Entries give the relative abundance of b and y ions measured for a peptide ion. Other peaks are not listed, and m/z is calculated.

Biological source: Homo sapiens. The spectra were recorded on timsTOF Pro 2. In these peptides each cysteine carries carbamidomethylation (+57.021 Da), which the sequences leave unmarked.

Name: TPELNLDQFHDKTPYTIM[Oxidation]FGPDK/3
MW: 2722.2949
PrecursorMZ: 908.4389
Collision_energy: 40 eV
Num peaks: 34
328.150 747 b(3)
359.193 604 y(3)
416.214 733 y(4)
441.234 992 b(4)
555.277 395 b(5)
563.282 410 y(5)
592.786 798 y(10)(2+)
598.291 704 b(10)(2+)
643.310 625 y(11)(2+)
655.804 474 b(11)(2+)
668.361 280 b(6)
707.358 647 y(12)(2+)
710.318 446 y(6)
719.852 510 b(12)(2+)
764.871 783 y(13)(2+)
770.376 999 b(13)(2+)
783.388 323 b(7)
823.402 402 y(7)
900.434 597 b(15)(2+)
911.447 639 b(8)
924.450 388 y(8)
970.964 941 y(16)(2+)
1028.478 633 y(17)(2+)
1058.515 65 b(9)
1085.020 639 y(18)(2+)
1142.041 597 y(19)(2+)
1184.566 323 y(10)
1195.574 151 b(10)
1198.583 546 y(20)(2+)
1263.104 453 y(21)(2+)
1285.613 546 y(11)
1310.601 72 b(11)
1413.708 489 y(12)
1438.696 65 b(12)

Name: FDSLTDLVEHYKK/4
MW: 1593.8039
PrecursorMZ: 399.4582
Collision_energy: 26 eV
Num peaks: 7
350.135 889 b(3)
438.271 999 y(3)
516.280 543 y(8)(2+)
575.330 676 y(4)
704.373 419 y(5)
792.377 206 b(7)
803.441 757 y(6)

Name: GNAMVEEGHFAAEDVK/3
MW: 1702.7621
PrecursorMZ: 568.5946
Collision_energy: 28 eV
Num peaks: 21
243.109 173 b(3)
246.181 353 y(2)
361.208 231 y(3)
374.149 326 b(4)
458.730 421 y(8)(2+)
487.241 245 y(9)(2+)
490.251 194 y(4)
551.762 404 y(10)(2+)
561.288 309 y(5)
607.767 309 b(12)(2+)
616.283 428 y(11)(2+)
632.325 391 y(6)
665.817 999 y(12)(2+)
731.338 574 y(13)(2+)
766.856 822 y(14)(2+)
779.336 231 b(15)(2+)
779.393 336 y(7)
925.383 129 b(9)
973.474 160 y(9)
1102.516 214 y(10)
1231.559 160 y(11)